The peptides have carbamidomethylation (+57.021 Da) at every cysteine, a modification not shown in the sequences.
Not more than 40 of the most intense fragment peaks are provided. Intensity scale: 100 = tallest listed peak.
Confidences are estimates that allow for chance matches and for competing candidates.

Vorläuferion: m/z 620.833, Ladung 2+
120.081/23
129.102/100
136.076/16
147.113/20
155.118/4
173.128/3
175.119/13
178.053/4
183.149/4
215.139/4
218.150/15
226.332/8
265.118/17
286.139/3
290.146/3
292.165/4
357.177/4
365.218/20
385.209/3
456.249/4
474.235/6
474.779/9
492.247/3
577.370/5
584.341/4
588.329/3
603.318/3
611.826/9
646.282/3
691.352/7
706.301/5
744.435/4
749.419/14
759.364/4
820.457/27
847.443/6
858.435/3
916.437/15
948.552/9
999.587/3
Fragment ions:
- 120.081: Imm-F
- 129.102: y1-H2O
- 136.076: Imm-Y
- 147.113: y1
- 218.150: y2
- 265.118: a2
- 286.139: int(GDL)
- 292.165: int(YK)
- 357.177: int(AGDL)
- 365.218: y3
- 385.209: int(GDLV)
- 474.235: b4-H2O
- 474.779: y9++
- 492.247: b4
- 577.370: y5
- 611.826: precursor-H2O++
- 646.282: b6-H2O
- 749.419: y7
- 759.364: b7-H2O
- 820.457: y8
- 858.435: b8-H2O
- 948.552: y9
Putative peptide: EYKAGDLVFAK 0.99
PTMs: none | Chemical formula: C58H89N13O17 | Intensity explained: 76% | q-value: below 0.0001 | From protein: Hepatoma-derived growth factor-related protein 3 (Hdgfl3, Q923W4) | Precursor neutral mass: 1239.651 Da
Likely co-fragmented peptide: HVSPAGAAVGVPLSEDEAR, charge 3, m/z 621.32; its peaks: y1 175.119, b8 691.352, y6 706.301, b10 847.443, y8 916.437

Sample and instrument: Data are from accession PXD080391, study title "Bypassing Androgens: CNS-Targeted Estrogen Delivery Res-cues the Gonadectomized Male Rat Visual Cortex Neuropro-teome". In terms of species, the sample is from Rattus norvegicus. Recorded for this sample: strain: Brown Norway; material: visual cortex. The sample was digested using trypsin. The instrument was Orbitrap Exploris 480.